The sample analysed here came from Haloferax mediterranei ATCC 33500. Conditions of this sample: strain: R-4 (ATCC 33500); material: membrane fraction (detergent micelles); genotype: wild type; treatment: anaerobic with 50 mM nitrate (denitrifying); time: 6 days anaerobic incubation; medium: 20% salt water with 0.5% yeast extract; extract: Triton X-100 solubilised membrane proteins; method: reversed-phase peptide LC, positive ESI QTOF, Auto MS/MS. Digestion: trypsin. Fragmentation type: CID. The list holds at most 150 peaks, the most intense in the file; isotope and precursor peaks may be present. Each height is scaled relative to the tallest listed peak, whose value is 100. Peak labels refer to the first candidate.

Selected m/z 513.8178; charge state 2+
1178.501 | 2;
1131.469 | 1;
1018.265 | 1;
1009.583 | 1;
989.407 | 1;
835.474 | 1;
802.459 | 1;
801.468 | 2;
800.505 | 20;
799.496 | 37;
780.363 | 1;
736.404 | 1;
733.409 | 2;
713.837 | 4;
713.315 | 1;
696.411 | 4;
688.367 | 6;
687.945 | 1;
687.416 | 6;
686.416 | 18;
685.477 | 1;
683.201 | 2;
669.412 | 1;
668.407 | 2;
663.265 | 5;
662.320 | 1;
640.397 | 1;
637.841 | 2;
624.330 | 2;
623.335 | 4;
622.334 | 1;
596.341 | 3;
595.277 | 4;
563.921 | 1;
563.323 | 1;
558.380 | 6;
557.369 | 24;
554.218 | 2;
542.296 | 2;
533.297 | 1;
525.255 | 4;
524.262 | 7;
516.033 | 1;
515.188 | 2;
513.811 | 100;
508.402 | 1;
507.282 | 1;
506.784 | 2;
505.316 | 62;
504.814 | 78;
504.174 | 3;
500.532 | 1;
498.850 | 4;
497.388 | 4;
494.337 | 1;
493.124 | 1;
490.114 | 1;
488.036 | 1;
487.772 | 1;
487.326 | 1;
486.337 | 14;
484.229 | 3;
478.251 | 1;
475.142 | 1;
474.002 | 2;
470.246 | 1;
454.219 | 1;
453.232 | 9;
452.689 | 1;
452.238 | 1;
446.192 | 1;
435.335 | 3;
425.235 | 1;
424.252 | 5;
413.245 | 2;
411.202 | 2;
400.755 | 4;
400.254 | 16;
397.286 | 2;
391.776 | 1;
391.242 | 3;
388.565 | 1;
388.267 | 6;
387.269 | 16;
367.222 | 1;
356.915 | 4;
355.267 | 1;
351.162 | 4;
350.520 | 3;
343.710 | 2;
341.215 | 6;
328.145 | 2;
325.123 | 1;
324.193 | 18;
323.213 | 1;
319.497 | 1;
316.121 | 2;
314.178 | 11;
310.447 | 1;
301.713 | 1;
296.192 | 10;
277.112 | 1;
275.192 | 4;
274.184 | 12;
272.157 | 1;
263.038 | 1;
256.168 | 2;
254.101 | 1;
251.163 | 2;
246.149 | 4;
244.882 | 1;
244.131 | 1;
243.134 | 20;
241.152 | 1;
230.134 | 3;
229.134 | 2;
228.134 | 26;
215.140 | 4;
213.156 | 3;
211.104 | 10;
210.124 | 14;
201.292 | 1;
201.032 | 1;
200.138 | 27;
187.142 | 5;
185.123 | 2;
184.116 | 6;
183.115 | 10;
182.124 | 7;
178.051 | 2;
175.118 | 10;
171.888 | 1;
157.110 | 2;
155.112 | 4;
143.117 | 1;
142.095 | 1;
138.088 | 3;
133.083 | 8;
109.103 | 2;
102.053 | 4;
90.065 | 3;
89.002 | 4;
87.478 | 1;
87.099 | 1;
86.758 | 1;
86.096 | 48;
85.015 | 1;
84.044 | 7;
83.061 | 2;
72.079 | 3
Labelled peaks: 504.814 is p-H2O++, 505.316 is p-H2O++ iso1, 86.096 is imm L/I, 799.496 is y7+, 200.138 is a2+, 228.134 is b2+, 557.369 is y5+, 243.134 is internal LE, 800.505 is y7+ iso1, 686.416 is y6+, 324.193 is b3-NH3+, 400.254 is y7++, 387.269 is y3+, 210.124 is b2-H2O+, 486.337 is y4+, 274.184 is y2+, 175.118 is y1+, 211.104 is b2-NH3+, 453.232 is b4-NH3+, 524.262 is b5-NH3+, 84.044 is imm E-H2O, 341.215 is b3+, 687.416 is y6+ iso1, 400.755 is y7++ iso1, 102.053 is imm E, 623.335 is b6-NH3+, 213.156 is internal VL, 391.242 is y7-H2O++, 72.079 is imm V, 343.710 is y6++, 668.407 is y6-H2O+, 87.099 is imm L/I iso1, 669.412 is y6-H2O+ iso1, 835.474 is b8-NH3+
Best hit: QVLEAVIVR - very high
Mods: none | Theoretical neutral mass: 1025.6233 Da | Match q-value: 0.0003 | Protein match: Large ribosomal subunit protein uL14 (rpl14P, I3R7P9) | Protein's organism: Haloferax mediterranei | Precursor neutral mass: 1025.621 Da | Residues the ladder does not order: Q1-V2